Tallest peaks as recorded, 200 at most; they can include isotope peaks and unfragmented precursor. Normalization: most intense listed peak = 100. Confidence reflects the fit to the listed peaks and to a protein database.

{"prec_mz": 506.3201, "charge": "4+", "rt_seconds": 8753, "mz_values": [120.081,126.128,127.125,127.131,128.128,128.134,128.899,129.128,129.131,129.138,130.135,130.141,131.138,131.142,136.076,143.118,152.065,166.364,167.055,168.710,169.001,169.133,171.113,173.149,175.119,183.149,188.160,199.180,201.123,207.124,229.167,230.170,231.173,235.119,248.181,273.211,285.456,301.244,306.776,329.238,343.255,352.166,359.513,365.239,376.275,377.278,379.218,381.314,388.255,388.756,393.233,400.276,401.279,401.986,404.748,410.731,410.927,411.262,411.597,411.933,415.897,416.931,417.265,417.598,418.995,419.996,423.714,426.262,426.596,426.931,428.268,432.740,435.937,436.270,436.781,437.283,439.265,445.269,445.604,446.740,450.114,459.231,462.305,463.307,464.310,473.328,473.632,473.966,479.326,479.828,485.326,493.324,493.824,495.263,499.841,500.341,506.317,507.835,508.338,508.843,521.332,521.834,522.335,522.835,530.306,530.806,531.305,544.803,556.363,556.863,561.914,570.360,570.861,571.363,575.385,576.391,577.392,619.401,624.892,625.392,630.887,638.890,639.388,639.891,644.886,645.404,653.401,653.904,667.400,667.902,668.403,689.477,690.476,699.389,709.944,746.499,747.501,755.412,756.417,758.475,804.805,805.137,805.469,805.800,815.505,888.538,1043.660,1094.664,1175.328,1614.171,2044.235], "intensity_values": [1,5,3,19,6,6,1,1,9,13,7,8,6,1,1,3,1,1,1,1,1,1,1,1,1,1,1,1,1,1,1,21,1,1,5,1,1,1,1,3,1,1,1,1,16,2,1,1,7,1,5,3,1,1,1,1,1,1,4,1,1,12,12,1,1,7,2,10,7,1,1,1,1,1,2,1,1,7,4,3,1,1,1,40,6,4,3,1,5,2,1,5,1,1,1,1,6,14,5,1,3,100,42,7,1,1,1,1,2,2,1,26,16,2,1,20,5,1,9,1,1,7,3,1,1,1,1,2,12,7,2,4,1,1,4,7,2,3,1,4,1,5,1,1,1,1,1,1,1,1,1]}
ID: [TMT6plex]-YLLRPLGPHGLLSK[TMT6plex]
Confidence: 0.99
Modifications: a TMT 6/10/11-plex tag on the N-terminus and a TMT 6/10/11-plex tag on K14; Calculated mass: 2021.2555 Da; Cleavages seen: 12 of 13; Source protein: Heparanase (HPSE, Q9Y251); Location: 478-491; Measured neutral mass: 2021.251 Da; Stretches of unproven order: none
Assignments:
ion	m/z
y1 +K[TMT6plex]	376.28
y2 +S	463.31
y3 +L	576.39
y4 +L	689.48
y5 +G	746.50
b1 +[TMT6plex]-Y	393.23
b3 +LL	619.40
b4^2 +R	388.26
b5^2 +P	436.78
b6^2 +L	493.32
b7^2 +G	521.83
b8^2 +P	570.36
b9^2 +H	638.89
b9^3	426.26
b10^2 +G	667.40
b10^3	445.27
b4-17	758.48
b5-17^2	428.27
a1	365.24
precursor^4	506.32
int. LG-28	143.12
int. LG	171.11
int. LS	201.12
int. PH-28	207.12
int. PH	235.12
imm(Y)	136.08
whole tag	230.17
reporter ion	126.13
reporter ion	127.13
reporter ion	127.13
reporter ion	128.13
reporter ion	128.13
reporter ion	129.13
reporter ion	129.13
reporter ion	129.14
reporter ion	130.14
reporter ion	130.14
reporter ion	131.14
reporter ion	131.14
whole tag+i	231.17
y1+i	377.28
b4^2+i	388.76
b9^3+i	426.60
b9^3+2i	426.93
b5^2+i	437.28
b10^3+i	445.60
y2+i	464.31
b6^2+i	493.82
b7^2+i	522.34
b7^2+2i	522.84
b8^2+i	570.86
b8^2+2i	571.36
y3+i	577.39
b9^2+i	639.39
b9^2+2i	639.89
b10^2+i	667.90
b10^2+2i	668.40
y4+i	690.48
y5+i	747.50

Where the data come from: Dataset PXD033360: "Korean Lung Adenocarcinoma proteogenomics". The sample material stems from Homo sapiens. Sample details: material: lung tissue; clinical group: never-smoker lung adenocarcinoma without EGFR or ALK alteration; extract: tryptic peptides, high-pH reversed-phase fraction, global proteome; fraction: 12. Digestion: trypsin. How were the spectra acquired? On Q Exactive, using HCD.